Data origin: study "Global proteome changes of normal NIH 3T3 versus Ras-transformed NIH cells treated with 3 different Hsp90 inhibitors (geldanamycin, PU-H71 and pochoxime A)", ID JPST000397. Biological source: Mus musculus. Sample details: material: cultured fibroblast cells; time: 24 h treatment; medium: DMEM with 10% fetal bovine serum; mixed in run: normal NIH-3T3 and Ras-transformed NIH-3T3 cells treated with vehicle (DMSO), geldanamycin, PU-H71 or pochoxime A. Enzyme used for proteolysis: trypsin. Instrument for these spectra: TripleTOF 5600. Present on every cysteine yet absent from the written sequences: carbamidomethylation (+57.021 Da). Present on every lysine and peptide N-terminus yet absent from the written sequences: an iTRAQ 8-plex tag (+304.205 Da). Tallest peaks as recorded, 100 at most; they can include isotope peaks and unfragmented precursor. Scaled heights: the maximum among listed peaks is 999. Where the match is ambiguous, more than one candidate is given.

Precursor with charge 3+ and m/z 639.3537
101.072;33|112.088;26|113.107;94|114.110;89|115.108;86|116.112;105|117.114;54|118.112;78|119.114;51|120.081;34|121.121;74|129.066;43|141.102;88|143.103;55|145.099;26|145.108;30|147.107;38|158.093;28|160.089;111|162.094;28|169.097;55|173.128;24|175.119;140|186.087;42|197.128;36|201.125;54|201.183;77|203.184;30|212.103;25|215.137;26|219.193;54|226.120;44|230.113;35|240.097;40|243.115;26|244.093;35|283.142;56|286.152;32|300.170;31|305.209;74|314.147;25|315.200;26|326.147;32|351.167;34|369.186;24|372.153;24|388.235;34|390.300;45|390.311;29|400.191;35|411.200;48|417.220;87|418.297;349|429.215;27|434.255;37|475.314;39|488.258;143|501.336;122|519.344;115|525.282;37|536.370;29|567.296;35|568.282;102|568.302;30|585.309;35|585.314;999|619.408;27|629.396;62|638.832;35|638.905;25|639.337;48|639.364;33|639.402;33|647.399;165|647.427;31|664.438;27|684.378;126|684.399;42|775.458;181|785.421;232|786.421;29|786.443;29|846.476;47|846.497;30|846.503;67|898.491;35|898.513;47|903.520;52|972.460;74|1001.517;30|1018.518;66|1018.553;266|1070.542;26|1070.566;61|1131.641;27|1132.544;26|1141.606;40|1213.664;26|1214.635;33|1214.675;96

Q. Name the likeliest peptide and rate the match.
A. {"LTQQAGDLTVPAGGQR": "99%"}

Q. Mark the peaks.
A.
175.119  y1 +R
417.220  y4 +GGQ
488.258  y5 +A
585.309  y6 +P
684.378  y7 +V
785.421  y8 +T
898.513  y9 +L
1070.566  y11 +GD
1141.606  y12 +A
418.297  b1 +L
519.344  b2 +T
647.399  b3 +Q
775.458  b4 +Q
846.497  b5 +A
903.520  b6 +G
1018.553  b7 +D
1131.641  b8 +L
158.093  y1-17
286.152  y2-17
400.191  y4-17
568.282  y6-17
501.336  b2-18
629.396  b3-18
1001.517  b7-17
1214.675  b9-18
390.300  a1
619.408  a3
129.066  int AG
141.102  int PA-28
169.097  int PA
173.128  int TV-28
186.087  int GQ
197.128  int VP
201.125  int TV
212.103  int TQ-18
215.137  int LT
226.120  int PAG
230.113  int TQ
244.093  int AGD
283.142  int PAGG
314.147  int AGGQ
372.153  int QAGD
411.200  int PAGGQ
101.072  Imm-Q
112.088  Imm-R-17
113.107  reporter
114.110  reporter
115.108  reporter
116.112  reporter
117.114  reporter
118.112  reporter
119.114  reporter
121.121  reporter
786.421  y8+i

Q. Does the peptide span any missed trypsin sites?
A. None present.

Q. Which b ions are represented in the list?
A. b1, b2, b3, b4, b5, b6, b7 and b8.